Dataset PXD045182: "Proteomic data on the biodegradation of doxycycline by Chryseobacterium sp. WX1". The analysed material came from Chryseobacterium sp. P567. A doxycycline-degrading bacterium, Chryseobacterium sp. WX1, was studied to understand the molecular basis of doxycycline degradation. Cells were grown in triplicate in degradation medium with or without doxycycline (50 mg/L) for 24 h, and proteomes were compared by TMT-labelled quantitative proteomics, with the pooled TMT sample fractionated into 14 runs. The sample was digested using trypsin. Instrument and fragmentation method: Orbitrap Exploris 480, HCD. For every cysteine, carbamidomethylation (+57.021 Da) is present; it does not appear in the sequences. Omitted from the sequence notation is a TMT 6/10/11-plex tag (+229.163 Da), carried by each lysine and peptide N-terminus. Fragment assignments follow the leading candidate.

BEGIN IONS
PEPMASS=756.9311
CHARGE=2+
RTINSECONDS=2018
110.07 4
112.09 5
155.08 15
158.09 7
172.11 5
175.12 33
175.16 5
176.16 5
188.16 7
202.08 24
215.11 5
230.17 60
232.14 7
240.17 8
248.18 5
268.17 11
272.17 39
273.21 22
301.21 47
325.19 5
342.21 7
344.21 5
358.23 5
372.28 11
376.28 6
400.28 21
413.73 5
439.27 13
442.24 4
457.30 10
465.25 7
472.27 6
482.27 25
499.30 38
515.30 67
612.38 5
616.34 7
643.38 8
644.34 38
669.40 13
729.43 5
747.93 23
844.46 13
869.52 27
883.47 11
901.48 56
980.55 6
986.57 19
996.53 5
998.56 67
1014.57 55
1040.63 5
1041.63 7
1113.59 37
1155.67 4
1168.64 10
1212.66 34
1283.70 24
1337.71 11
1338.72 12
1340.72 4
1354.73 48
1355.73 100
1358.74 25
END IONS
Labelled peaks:
175.12  y1+
232.14  y2+
499.30  y5+
612.38  y6+
669.40  y7+
869.52  y9+
998.56  y10+
1113.59  y11+
1212.66  y12+
301.21  b1+
400.28  b2+
515.30  b3+
644.34  b4+
844.46  b6+
901.48  b7+
1014.57  b8+
1168.64  b10+
158.09  y1-NH3+
215.11  y2-NH3+
482.27  y5-NH3+
980.55  y10-H2O+
883.47  b7-H2O+
273.21  a1+
372.28  a2+
986.57  a8+
747.93  precursor-H2O++
155.08  internal PG
268.17  internal GLP
325.19  internal GLPG
112.09  imm(R-NH3)
230.17  tag ion
Assignment: AVDEISGLPGIGR (prob. 99%)
PTMs: only the fixed ones | Elemental formula: C63[13C]4H114N17[15N]O21 | Precursor error: -2.2 ppm | Explained intensity: 65% | Cleavages seen: 10 of 12 | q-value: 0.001 | Protein match: Recombination protein RecR (recR, A0AAD0YZQ3) | Location: 11-23 | Order taken from the database: I5-S6, P9-G10